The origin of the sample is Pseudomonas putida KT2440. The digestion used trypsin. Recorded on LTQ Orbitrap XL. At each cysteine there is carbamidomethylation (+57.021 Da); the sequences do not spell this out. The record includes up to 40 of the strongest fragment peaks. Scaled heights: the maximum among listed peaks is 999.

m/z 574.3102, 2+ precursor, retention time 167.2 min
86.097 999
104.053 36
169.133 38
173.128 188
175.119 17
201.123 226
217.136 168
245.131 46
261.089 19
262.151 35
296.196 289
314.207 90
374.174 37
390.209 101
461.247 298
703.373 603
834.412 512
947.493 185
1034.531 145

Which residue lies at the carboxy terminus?
R, that is, arginine.

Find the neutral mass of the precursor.
Using (m/z − 1.00728) × 2, the mass is 1146.606 Da.

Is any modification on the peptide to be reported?
No modifications to list.

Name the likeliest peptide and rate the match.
{"LSLMELAQSR": 0.99}

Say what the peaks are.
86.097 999 imm L/I
104.053 36 imm M
169.133 38 unassigned
173.128 188 a2
175.119 17 y1
201.123 226 b2
217.136 168 int LM-CO
245.131 46 int LM
261.089 19 int ME
262.151 35 y2
296.196 289 b3-H2O
314.207 90 b3
374.174 37 int LME
390.209 101 y3
461.247 298 y4
703.373 603 y6
834.412 512 y7
947.493 185 y8
1034.531 145 y9

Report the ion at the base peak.
For m/z 86.097, the assignment is imm L/I: the immonium ion of leucine or isoleucine.